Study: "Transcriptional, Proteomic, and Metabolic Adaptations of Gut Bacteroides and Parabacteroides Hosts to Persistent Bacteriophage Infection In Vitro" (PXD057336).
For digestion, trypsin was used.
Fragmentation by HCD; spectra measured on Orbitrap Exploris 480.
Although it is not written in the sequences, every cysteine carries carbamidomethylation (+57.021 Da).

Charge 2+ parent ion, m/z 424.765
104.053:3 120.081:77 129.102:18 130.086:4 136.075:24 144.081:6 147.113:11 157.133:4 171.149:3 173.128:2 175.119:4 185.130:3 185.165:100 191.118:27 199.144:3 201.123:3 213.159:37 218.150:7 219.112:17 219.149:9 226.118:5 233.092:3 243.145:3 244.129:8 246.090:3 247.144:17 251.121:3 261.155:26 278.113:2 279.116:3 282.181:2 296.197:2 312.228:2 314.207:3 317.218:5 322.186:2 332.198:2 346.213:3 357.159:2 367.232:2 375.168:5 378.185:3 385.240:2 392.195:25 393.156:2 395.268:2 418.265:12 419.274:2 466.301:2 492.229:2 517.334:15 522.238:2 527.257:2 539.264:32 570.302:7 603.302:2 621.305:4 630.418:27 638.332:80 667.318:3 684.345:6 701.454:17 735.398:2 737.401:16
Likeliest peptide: FAIVTVAK
Conf.: very strong, 99%
Competing matches: none
Molecular formula: C41H69N9O10; Backbone bonds with an ion: 7 of 7; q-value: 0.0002; Neutral mass: 847.515 Da
Ion assignments: 120.081 -> immonium F; 129.102 -> y1-H2O+; 130.086 -> y1-NH3+; 147.113 -> y1+; 191.118 -> a2+; 201.123 -> y2-NH3+; 218.150 -> y2+; 219.112 -> b2+; 296.197 -> int(IVT-H2O); 314.207 -> int(IVT); 317.218 -> y3+; 332.198 -> b3+; 418.265 -> y4+; 517.334 -> y5+; 630.418 -> y6+; 701.454 -> y7+
Probably mixed in: LVVFMNK [z=2] - 213.159 -> b2+; 261.155 -> y2+; 312.228 -> b3+; 392.195 -> y3+; 539.264 -> y4+; 638.332 -> y5+; 737.401 -> y6+